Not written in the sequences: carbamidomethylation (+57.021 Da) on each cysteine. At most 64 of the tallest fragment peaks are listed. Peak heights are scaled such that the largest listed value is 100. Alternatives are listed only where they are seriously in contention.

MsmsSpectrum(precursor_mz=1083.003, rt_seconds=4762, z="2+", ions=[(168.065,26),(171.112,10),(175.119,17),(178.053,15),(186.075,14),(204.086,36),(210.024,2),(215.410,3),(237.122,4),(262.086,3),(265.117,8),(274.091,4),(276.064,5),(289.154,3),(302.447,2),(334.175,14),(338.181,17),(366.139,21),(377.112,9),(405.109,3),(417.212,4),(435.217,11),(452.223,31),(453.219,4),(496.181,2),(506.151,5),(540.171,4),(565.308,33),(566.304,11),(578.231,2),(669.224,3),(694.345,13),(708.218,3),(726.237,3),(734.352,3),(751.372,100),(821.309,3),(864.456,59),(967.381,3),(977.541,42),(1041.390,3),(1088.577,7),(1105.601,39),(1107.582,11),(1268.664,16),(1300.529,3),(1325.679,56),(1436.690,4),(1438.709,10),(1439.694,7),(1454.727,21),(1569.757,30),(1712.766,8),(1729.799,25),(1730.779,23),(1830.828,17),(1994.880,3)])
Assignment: AVYTCN[Deamidated]EGYQLLGEINYR with an M+1 precursor, strong
Molecular formula: C95H142N24O32S
Matched intensity: 73%
Backbone bonds with an ion: 16 of 17
Order not shown by the fragments: A1-V2
Fragment assignments: 175.119 is y_1 +R, 338.181 is y_2 +Y, 452.223 is y_3 +N, 565.308 is y_4 +I, 694.345 is y_5 +E, 751.372 is y_6 +G, 864.456 is y_7 +L, 977.541 is y_8 +L, 1105.601 is y_9 +Q, 1268.664 is y_10 +Y, 1325.679 is y_11 +G, 1454.727 is y_12 +E, 1569.757 is y_13 +N[Deamidated], 1729.799 is y_14 +C, 1830.828 is y_15 +T, 171.112 is b_2 +AV, 334.175 is b_3 +Y, 435.217 is b_4 +T, 1712.766 is b_15, 734.352 is y_6-17, 1088.577 is y_9-17, 417.212 is b_4-18, 821.309 is b_7-18, 1041.390 is b_9-18, 237.122 is internal YT-28, 262.086 is internal TC, 265.117 is internal YT, 276.064 is internal CN[Deamidated], 377.112 is internal TCN[Deamidated], 405.109 is internal CN[Deamidated]E, 506.151 is internal TCN[Deamidated]E, 540.171 is internal YTCN[Deamidated]

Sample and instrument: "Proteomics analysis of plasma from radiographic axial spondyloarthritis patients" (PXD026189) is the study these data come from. Species: Homo sapiens. Experimental condition: material: depleted plasma; treatment: adalimumab; clinical group: axial spondyloarthritis, responder. The proteins had been digested by trypsin. The data come from Q Exactive HF.